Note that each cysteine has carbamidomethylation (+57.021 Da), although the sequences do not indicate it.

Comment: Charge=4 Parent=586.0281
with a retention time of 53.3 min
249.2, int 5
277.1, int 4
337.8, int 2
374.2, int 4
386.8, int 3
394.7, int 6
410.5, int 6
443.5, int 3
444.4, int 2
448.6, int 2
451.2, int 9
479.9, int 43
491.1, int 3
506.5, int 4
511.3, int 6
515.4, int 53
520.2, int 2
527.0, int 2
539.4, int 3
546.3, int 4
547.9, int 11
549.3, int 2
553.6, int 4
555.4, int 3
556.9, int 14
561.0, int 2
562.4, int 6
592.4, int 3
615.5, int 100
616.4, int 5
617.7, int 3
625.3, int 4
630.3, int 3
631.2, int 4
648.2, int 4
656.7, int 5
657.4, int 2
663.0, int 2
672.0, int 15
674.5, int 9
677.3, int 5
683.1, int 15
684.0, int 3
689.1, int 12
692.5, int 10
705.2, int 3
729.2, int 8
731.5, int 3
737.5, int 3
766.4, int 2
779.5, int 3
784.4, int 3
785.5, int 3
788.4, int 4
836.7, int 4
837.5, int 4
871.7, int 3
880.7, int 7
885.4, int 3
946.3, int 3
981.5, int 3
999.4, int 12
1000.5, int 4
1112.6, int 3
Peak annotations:
- y3 +AQR, 374.2
- y4 +H, 511.3
- y5 +Y, 674.5
- y6 +N, 788.4
- y8^2 +GL, 479.9
- y9^2 +A, 515.4
- y11^2 +AE, 615.5
- y12^2 +L, 672.0
- y14^2 +TN, 779.5
- y19^3, 689.1
- b2 +LY, 277.1
- b4 +SS, 451.2
- b7 +MSD, 784.4
- b8 +T, 885.4
- b9 +N, 999.4
- b10 +L, 1112.6
- b10^2, 556.9
- b11^2 +A, 592.4
- b13^2 +EA, 692.5
- b10-H2O^2, 547.9
- a2, 249.2
- y19-H2O^3 or b13-H2O^2, 683.1
- b9 iso1, 1000.5
Best match: LYSSMSDTNLAEAGLNYHAQR, firm
Theoretical neutral mass: 2340.0805 Da; Share of listed intensity explained: 70%; Precursor neutral mass: 2340.083 Da

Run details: Organisms in this study: Mus musculus and Rattus norvegicus. The sample: material: brain membrane fraction; treatment: affinity purification with anti-NXPH1; method: Orbitrap Elite, CID top10. The digest was prepared with trypsin. Peptides were fragmented with CID. Fragment m/z values are accurate only to about 0.5.